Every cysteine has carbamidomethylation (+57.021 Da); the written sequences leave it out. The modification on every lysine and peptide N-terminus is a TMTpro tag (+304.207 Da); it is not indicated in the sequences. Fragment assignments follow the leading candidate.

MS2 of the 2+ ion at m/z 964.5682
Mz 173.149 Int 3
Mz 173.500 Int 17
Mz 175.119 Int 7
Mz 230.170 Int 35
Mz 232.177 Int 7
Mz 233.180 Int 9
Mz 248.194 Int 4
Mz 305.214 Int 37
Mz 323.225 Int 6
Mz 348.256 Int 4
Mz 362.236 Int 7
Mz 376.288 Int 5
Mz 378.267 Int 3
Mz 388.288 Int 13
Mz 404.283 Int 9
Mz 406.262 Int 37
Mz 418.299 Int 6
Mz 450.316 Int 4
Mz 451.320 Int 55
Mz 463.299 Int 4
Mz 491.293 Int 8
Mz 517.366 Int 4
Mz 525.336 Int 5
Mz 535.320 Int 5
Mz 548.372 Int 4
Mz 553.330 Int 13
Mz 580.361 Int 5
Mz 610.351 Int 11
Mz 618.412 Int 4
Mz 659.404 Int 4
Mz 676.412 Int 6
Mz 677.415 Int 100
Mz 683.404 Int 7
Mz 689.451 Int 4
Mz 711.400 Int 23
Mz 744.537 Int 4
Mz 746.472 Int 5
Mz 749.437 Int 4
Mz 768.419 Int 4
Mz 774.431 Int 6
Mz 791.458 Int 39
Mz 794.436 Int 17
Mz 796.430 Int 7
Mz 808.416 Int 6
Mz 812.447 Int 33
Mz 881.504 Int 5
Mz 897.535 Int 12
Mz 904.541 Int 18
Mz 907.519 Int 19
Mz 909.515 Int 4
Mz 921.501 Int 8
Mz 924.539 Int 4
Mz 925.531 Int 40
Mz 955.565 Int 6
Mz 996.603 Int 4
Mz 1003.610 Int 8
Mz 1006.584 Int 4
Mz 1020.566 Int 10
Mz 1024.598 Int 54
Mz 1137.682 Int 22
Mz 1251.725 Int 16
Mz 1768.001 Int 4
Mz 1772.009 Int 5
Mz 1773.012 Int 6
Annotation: 677.415 = y3; 451.320 = y1; 1024.598 = b7; 925.531 = b6; 791.458 = y4; 406.262 = b1; 305.214 = tag ion; 812.447 = b5; 711.400 = b4; 1137.682 = b8; 907.519 = b6-H2O; 904.541 = y5; 794.436 = b5-H2O; 1251.725 = b9; 553.330 = b2; 897.535 = a6; 610.351 = b3; 1003.610 = y6; 683.404 = a4; 774.431 = y4-NH3; 955.565 = p-H2O(2+); 580.361 = y2; 535.320 = b2-H2O; 525.336 = a2; 996.603 = a7; 659.404 = y3-H2O; 1006.584 = b7-H2O; 378.267 = a1
Best hit: TFGTTIVINPEK
Confidence: high
Mass error: -3.0 ppm
Matched intensity: 71%
Bonds covered: 11 of 11
Stretches of unproven order: none
Looks chimeric with: WTSEIVIGQCK [z=2] - 796.430 = y4; 808.416 = b4; 909.515 = y5; 921.501 = b5; 1020.566 = b6

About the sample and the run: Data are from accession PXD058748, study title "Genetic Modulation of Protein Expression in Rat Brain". Origin (species): Rattus norvegicus. Experimental condition: material: whole brain. The peptides come from proteins digested with trypsin. Mass spectrometer: Orbitrap Fusion. Fragmentation method: HCD.